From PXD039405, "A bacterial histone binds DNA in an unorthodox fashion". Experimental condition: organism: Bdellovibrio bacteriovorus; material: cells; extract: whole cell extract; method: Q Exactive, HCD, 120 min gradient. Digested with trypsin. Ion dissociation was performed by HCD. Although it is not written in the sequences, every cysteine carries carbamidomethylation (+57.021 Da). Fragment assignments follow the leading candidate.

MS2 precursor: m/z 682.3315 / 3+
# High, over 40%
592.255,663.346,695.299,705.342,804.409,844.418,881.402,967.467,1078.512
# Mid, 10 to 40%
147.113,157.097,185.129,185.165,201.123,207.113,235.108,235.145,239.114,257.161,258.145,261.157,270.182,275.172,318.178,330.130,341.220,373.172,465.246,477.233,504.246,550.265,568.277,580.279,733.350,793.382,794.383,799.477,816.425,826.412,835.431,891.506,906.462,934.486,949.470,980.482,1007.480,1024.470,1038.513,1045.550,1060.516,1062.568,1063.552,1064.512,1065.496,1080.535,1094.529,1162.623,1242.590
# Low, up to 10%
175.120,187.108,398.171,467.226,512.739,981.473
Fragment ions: 705.342 is y6, 844.418 is b7, 804.409 is y7, 967.467 is y8, 663.346 is b6-18, 592.255 is y5, 1078.512 is b9, 258.145 is y2-17, 477.233 is y4, 949.470 is y8-18, 1007.480 is b8, 568.277 is b5, 550.265 is b5-18, 275.172 is y2, 147.113 is y1, 1038.513 is y9, 826.412 is b7-18, 235.108 is int. YA, 257.161 is y2-18, 239.114 is b2, 373.172 is y3-17, 207.113 is int. YA-28, 1060.516 is b9-18, 816.425 is a7, 504.246 is b8^2+, 398.171 is int. YYA, 467.226 is b4
Proposed peptide: THVETIYYAYVLDSDQK 0.99
Modifications: none
Elemental formula: C93H137N21O31
Precursor error: -3.1 ppm
Explained intensity: 56%
Cleavages seen: 12 of 16